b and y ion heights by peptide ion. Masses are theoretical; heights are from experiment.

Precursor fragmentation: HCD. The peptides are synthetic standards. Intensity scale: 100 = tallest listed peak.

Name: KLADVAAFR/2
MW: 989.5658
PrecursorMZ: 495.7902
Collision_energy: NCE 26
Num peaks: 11
175.12 5 y1
242.19 13 b2
313.22 5 b3
393.22 5 y3
428.25 11 b4
464.26 18 y4
527.32 5 b5
563.33 29 y5
678.36 24 y6
749.39 100 y7
862.48 63 y8

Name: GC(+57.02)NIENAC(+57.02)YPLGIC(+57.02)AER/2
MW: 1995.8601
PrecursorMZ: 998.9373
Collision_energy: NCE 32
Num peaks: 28
175.12 15 y1
218.06 26 b2
304.16 6 y2
332.10 26 b3
375.20 12 y3
445.19 10 b4
535.23 29 y4
574.23 9 b5
648.31 5 y5
705.33 29 y6
759.31 8 b7
818.42 7 y7
890.41 27 y15^2
915.47 100 y8
919.34 100 b8
970.43 5 y16^2
1078.54 39 y9
1082.40 5 b9
1179.46 5 b10
1238.57 41 y10
1292.54 4 b11
1309.60 24 y11
1349.56 4 b12
1423.65 29 y12
1462.65 4 b13
1552.69 29 y13
1622.68 7 b14
1665.77 4 y14

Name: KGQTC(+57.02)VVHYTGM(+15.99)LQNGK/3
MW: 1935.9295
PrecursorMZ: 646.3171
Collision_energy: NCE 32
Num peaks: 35
147.11 23 y1
186.12 23 b2
204.13 40 y2
314.18 5 b3
318.18 35 y3
337.67 3 b6^2
415.23 3 b4
446.24 10 y4
455.73 100 b8^2
514.25 5 y9^2
537.26 23 b9^2
559.32 15 y5
575.26 15 b5
582.78 23 y10^2
587.79 15 b10^2
616.30 25 b11^2
632.31 5 y11^2
674.33 30 b6
689.82 33 b12^2
706.36 8 y6
746.36 15 b13^2
761.86 5 y13^2
763.38 25 y7
773.40 98 b7
810.39 8 b14^2
812.38 12 y14^2
864.42 60 y8
867.41 10 b15^2
876.41 10 y15^2
895.92 5 b16^2
904.92 38 y16^2
910.46 25 b8
1027.49 30 y9
1073.52 5 b9
1164.55 15 y10

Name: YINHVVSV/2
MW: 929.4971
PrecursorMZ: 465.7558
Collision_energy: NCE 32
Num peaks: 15
118.09 48 y1
205.12 100 y2
264.63 4 b4^2
277.15 7 b2
304.19 2 y3
314.17 8 b5^2
391.20 8 b3
407.22 2 b7^2
528.26 65 b4
540.31 2 y5
627.32 81 b5
654.36 10 y6
726.39 31 b6
767.44 3 y7
813.43 9 b7

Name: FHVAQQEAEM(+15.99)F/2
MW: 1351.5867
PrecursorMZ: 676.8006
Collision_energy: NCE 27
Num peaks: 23
166.09 19 y1
285.13 50 b2
313.12 100 y2
356.18 2 b6^2
384.20 42 b3
420.70 18 b7^2
442.16 14 y3
455.24 23 b4
456.22 23 b8^2
513.20 10 y4
520.74 28 b9^2
583.30 36 b5
594.26 17 b10^2
642.24 5 y5
711.36 36 b6
770.30 5 y6
840.40 59 b7
898.36 2 y7
911.44 62 b8
969.40 1 y8
1040.48 93 b9
1068.47 2 y9
1187.52 13 b10

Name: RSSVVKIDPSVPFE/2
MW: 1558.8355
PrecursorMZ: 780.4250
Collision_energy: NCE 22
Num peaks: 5
392.18 100 y3
584.84 38 b11^2
675.33 25 y6
885.52 38 b8
1168.67 50 b11

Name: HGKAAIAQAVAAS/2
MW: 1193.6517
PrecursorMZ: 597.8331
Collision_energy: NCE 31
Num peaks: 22
106.05 3 y1
177.09 10 y2
195.09 2 b2
248.12 6 y3
323.18 2 b3
325.19 5 b7^2
347.19 4 y4
389.22 11 b8^2
394.22 2 b4
418.23 3 y5
424.74 100 b9^2
465.26 15 b5
474.27 58 b10^2
500.79 7 y11^2
509.79 37 b11^2
545.31 11 b12^2
578.34 15 b6
649.38 17 b7
777.44 11 b8
848.47 19 b9
947.54 15 b10
1018.58 6 b11

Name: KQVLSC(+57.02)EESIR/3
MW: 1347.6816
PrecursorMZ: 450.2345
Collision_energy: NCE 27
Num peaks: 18
175.12 22 y1
235.16 4 b4^2
257.16 5 b2
278.68 7 b5^2
288.20 10 y2
356.23 27 b3
375.24 70 y3
397.18 16 y6^2
440.70 5 y7^2
469.31 42 b4
497.24 2 y8^2
504.28 100 y4
556.35 27 b5
633.32 72 y5
716.38 16 b6
793.35 13 y6
845.42 8 b7
880.38 6 y7

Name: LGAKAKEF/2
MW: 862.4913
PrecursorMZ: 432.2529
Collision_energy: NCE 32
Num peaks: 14
166.09 94 y1
171.11 50 b2
311.68 16 y5^2
347.20 25 y6^2
349.71 12 b7^2
370.24 11 b4
375.71 100 y7^2
423.22 29 y3
441.28 28 b5
494.26 45 y4
622.36 38 y5
693.39 21 y6
698.42 13 b7
750.41 90 y7

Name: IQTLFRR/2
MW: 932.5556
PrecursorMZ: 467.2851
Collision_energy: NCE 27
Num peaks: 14
175.12 93 y1
242.15 80 b2
296.19 6 y4^2
331.22 4 y2
343.20 21 b3
346.71 20 y5^2
410.74 100 y6^2
456.28 4 b4
478.29 19 y3
591.37 18 y4
603.35 2 b5
692.42 88 y5
759.45 99 b6
820.48 10 y6

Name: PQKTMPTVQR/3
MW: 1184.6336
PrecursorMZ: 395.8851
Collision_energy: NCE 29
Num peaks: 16
175.12 19 y1
226.12 19 b2
228.13 4 b4^2
293.65 3 b5^2
300.68 39 y5^2
303.18 23 y2
354.21 9 b3
402.25 46 y3
442.24 4 b8^2
455.26 11 b4
480.77 1 y8^2
503.29 64 y4
586.30 6 b5
600.35 100 y5
731.39 5 y6
832.43 9 y7

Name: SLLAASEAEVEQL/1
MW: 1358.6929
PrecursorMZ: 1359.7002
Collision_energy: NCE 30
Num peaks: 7
201.12 42 b2
314.21 85 b3
385.24 93 b4
456.28 80 b5
672.36 55 b7
743.39 100 b8
872.44 92 b9

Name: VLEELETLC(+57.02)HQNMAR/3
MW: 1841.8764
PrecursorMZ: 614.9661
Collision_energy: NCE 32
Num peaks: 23
175.12 22 y1
213.16 85 b2
246.16 11 y2
342.20 13 b3
377.20 10 y3
378.68 8 y6^2
458.70 23 y7^2
471.24 6 b4
491.24 26 y4
515.24 17 y8^2
565.76 56 y9^2
619.30 38 y5
630.28 45 y10^2
686.83 57 y11^2
751.35 48 y12^2
756.36 52 y6
815.87 100 y13^2
872.41 27 y14^2
916.39 60 y7
1029.47 24 y8
1130.52 29 y9
1259.56 17 y10
1372.65 4 y11

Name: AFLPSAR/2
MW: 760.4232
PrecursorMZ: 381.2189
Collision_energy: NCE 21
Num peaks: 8
215.62 13 y4^2
219.11 50 b2
272.17 15 y5^2
332.20 7 b3
333.19 3 y3
430.24 100 y4
543.32 32 y5
690.39 1 y6